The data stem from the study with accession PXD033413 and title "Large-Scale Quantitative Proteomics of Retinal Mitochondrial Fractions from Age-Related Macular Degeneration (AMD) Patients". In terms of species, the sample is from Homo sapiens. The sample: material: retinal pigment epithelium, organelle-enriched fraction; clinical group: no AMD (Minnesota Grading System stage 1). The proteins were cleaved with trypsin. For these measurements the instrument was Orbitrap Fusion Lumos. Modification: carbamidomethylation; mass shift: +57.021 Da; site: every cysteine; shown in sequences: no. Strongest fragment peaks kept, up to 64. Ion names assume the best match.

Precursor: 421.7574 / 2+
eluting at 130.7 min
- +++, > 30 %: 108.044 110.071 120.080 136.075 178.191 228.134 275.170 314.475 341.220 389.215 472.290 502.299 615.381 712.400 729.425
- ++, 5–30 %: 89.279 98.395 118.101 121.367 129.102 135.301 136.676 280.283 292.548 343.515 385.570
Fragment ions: 275.170 -> y2 +QK; 389.215 -> y3 +N; 502.299 -> y4 +I; 615.381 -> y5 +L; 729.425 -> y6 +N; 228.134 -> b2 +IN; 341.220 -> b3 +L; 129.102 -> y1-H2O; 712.400 -> y6-NH3
Leading candidate: INLINQK
Conf.: very high, 99%
Other candidates: none
Theoretical neutral mass: 841.5022 Da
Precursor mass error: -2.3 ppm
Matched intensity: 52%
Bonds covered: 5 of 6
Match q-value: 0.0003
Protein: Phosphatidylinositol-3-phosphatase SAC1 (SACM1L, Q9NTJ5)
Position in protein: 305-311
Observed mass: 841.500 Da
Termini: one end was not made by the enzyme